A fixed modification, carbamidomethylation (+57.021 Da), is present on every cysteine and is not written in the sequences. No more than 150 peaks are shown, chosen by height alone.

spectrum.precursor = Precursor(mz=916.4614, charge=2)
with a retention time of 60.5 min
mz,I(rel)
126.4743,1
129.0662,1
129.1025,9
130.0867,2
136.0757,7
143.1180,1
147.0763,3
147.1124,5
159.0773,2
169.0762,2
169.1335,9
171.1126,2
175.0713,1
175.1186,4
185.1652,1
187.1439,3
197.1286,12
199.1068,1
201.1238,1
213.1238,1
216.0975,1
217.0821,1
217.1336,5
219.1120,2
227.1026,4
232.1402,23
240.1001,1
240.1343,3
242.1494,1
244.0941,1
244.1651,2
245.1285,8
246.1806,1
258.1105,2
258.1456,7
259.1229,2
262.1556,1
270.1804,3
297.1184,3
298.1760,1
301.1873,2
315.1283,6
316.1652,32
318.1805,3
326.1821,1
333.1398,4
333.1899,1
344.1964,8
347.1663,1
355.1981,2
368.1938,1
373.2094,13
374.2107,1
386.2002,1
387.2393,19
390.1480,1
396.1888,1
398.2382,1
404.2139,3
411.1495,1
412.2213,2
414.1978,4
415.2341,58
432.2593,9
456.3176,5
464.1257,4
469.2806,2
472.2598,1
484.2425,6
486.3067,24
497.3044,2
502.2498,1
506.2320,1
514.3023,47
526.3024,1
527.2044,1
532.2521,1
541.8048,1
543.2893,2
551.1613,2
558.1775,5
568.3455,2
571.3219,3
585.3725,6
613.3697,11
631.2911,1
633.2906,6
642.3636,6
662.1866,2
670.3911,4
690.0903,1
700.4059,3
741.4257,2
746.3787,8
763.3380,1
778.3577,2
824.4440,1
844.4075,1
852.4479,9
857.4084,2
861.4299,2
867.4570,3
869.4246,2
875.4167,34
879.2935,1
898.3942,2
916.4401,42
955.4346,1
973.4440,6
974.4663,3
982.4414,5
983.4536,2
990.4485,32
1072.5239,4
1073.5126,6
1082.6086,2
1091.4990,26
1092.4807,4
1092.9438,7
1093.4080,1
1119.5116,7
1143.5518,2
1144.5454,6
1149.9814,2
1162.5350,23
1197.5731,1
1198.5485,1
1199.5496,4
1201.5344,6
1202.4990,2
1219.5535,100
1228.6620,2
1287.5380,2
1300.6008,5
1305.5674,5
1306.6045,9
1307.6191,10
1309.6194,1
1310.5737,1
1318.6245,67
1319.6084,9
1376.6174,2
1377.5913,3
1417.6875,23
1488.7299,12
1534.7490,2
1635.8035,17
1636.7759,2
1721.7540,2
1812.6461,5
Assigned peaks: 175.1186 (y1 +R); 232.1402 (y2 +G); 347.1663 (y3 +D); 532.2521 (y5 +NA); 633.2906 (y6 +T); 746.3787 (y7 +I); 875.4167 (y8 +E); 990.4485 (y9 +N(+0.98)); 1091.4990 (y10 +T); 1162.5350 (y11 +A); 1219.5535 (y12 +G); 1318.6245 (y13 +V); 1417.6875 (y14 +V); 1488.7299 (y15 +A); 1635.8035 (y16 +F); 197.1286 (b2 +VP); 344.1964 (b3 +F); 415.2341 (b4 +A); 514.3023 (b5 +V); 613.3697 (b6 +V); 670.3911 (b7 +G); 741.4257 (b8 +A); 857.4084 (y8-H2O); 1201.5344 (y12-H2O); 1300.6008 (y13-H2O); 326.1821 (b3-H2O); 169.1335 (a2); 387.2393 (a4); 486.3067 (a5); 585.3725 (a6); 129.0662 (internal GA); 143.1180 (internal AV-CO); 171.1126 (internal AV); 216.0975 (internal TN); 217.0821 (internal TN(+0.98)); 217.1336 (internal PF-CO); 219.1120 (internal FA); 244.0941 (internal ADG); 245.1285 (internal PF); 270.1804 (internal AVV); 316.1652 (internal PFA); 318.1805 (internal FAV); 571.3219 (internal PFAVVG)
Match: VPFAVVGATN(+0.98)EITNADGR
Reliability: high, 99%
Not ruled out: none in contention
Chemical formula: C79H126N22O28 | Theoretical neutral mass: 1830.9112 Da | Precursor error: -1.6 ppm | Species: Sordaria macrospora | Neutral mass: 1830.908 Da

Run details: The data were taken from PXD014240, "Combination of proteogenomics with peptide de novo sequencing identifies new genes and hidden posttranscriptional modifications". Taxonomy: Sordaria macrospora. The sample: strain: R19027 (wild type); genotype: wild type; genome: PRJNA391581; material: mycelium; time: 7 days; medium: BMM liquid medium; method: trypsin digestion, pH 8. Enzyme used for proteolysis: trypsin.